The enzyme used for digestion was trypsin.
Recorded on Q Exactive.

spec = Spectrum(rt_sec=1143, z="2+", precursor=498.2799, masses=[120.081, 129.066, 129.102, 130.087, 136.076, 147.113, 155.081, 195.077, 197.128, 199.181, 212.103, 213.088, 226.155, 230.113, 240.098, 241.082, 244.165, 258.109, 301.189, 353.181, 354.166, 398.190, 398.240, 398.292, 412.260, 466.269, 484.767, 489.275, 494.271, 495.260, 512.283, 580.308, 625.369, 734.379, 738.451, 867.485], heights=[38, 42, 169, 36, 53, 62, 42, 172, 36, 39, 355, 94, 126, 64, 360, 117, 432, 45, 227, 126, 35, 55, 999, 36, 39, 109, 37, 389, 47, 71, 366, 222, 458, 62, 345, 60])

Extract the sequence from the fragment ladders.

The neutral mass is 994.545 Da for the 2+ precursor at m/z 498.2799.

y series, C-terminal end first, starting from the mass of water plus a proton (19.018):
y1 147.113: +128.095 = K
y2 244.165: +97.052 = P
y3 301.189: +57.024 = G
y4 398.240: +97.051 = P
y5 512.283: +114.043 = N
y6 625.369: +113.086 = L/I
y7 738.451: +113.082 = L/I
Step from the final y ion to the whole peptide (MH+): 257.10 = a gap that may be A + W, or E + Q (this step gives no order)

Partial sequence: <gap 257.10>LLNPGPK. L = Leu or Ile.

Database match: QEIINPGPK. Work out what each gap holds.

257.10 = QE (calculated 257.101)
The peptide's calculated mass is 994.545 Da.

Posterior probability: 99%
Annotated peaks: y1-H2O at 129.102 | y1-NH3 at 130.087 | y1 at 147.113 | int(PG) at 155.081 | int(NP) at 212.103 | y2-H2O at 226.155 | a2 at 230.113 | b2-H2O at 240.098 | b2-NH3 at 241.082 | y2 at 244.165 | b2 at 258.109 | y3 at 301.189 | b3-H2O at 353.181 | b3-NH3 at 354.166 | y4 at 398.240 | b4-H2O at 466.269 | precursor-H2O++ at 489.275 | y5-NH3 at 495.260 | y5 at 512.283 | b5-H2O at 580.308 | y6 at 625.369 | b7-H2O at 734.379 | y7 at 738.451